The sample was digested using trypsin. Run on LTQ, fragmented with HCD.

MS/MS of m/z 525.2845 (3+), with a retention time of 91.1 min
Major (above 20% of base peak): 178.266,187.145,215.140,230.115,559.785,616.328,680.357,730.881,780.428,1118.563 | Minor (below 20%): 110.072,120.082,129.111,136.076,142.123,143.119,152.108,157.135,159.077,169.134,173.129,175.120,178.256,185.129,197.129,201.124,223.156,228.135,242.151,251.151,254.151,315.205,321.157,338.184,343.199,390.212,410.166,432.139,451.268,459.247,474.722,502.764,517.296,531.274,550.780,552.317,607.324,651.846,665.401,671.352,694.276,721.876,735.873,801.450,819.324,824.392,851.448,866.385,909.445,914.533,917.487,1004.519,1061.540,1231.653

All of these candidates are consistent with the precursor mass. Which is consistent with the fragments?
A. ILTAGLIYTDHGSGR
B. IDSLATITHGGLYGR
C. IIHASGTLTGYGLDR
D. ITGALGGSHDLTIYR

Final answer: D, ITGALGGSHDLTIYR. Match counts for b and y ions: 4 for A, 2 for B, 2 for C and 22 for D.

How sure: 0.99
Explained peaks:
ion	m/z
Imm-H	110.072
Imm-Y	136.076
internal AL-CO	157.135
internal TG	159.077
y1	175.120
internal AL	185.129
a2	187.145
b2-H2O	197.129
b2	215.140
internal LGG	228.135
internal TGA	230.115
internal GAL	242.151
b3-H2O	254.151
a4	315.205
y2-NH3	321.157
y2	338.184
b4	343.199
y3	451.268
y7²⁺	459.247
y8²⁺	502.764
y9²⁺	531.274
y10-H2O²⁺	550.780
y4	552.317
y10²⁺	559.785
y11-H2O²⁺	607.324
y11²⁺	616.328
y12²⁺	651.846
y5	665.401
y13-H2O²⁺	671.352
y13²⁺	680.357
y14-H2O²⁺	721.876
y14²⁺	730.881
y6	780.428
b10	909.445
y7	917.487
y8	1004.519
y9	1061.540
y10	1118.563
y11	1231.653